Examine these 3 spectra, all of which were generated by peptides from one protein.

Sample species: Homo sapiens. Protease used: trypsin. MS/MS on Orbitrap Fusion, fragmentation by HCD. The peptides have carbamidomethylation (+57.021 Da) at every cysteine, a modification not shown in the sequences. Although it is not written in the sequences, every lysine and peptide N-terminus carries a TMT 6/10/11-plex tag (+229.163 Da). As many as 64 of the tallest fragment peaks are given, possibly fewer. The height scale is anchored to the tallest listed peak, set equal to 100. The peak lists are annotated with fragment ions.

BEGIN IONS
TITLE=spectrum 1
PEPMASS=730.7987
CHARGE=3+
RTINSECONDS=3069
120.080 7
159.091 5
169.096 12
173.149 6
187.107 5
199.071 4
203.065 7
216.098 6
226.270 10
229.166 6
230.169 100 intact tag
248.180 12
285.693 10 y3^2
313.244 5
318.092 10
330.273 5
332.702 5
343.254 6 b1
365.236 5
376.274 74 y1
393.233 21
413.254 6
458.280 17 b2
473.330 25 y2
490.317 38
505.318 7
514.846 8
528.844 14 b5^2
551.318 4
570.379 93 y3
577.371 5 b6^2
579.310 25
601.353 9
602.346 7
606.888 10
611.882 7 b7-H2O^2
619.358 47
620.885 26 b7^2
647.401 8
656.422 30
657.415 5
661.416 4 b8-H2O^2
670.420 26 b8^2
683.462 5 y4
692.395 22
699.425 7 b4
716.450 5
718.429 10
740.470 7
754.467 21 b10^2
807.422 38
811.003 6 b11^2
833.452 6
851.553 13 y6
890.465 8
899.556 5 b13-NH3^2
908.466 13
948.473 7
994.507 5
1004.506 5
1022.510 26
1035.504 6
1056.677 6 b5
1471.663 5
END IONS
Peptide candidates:
1. LDLQKPSVPAIPPK [99%]

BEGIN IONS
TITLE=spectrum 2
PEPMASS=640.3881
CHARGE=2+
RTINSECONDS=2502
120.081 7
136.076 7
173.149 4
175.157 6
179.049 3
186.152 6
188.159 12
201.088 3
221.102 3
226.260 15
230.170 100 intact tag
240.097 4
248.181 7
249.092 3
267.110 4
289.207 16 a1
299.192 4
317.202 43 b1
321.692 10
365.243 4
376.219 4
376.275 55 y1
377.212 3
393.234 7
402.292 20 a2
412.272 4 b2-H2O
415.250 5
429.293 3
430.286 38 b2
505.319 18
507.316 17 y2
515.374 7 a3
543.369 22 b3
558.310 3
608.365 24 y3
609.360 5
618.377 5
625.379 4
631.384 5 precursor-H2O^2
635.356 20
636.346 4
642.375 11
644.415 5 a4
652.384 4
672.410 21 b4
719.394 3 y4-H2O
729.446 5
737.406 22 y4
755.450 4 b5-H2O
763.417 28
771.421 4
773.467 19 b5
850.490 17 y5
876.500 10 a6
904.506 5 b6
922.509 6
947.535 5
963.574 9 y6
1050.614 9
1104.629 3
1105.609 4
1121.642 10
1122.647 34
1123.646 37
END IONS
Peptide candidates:
1. SIIETMK [99%]

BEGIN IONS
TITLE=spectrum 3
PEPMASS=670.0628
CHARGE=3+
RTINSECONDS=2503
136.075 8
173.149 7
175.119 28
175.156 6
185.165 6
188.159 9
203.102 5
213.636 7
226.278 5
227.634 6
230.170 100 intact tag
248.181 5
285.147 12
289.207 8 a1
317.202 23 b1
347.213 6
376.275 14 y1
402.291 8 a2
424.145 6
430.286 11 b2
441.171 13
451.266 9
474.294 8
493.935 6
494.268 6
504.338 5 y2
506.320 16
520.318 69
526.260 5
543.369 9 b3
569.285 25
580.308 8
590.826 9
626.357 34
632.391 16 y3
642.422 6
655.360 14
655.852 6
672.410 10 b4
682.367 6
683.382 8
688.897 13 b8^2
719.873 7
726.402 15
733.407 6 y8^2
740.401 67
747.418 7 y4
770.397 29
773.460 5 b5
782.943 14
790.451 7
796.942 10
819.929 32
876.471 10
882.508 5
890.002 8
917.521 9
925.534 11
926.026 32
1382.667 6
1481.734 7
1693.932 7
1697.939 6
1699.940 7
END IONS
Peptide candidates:
1. SIIETMKDQQK [99%]

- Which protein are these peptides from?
  SH3 domain-containing kinase-binding protein 1 (SH3KBP1, Q96B97).

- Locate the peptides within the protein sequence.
  LDLQKPSVPAIPPK (388-401), SIIETMK (621-627), SIIETMKDQQK (621-631).

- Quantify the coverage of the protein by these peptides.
  Out of 665 residues, 25; that is 4%.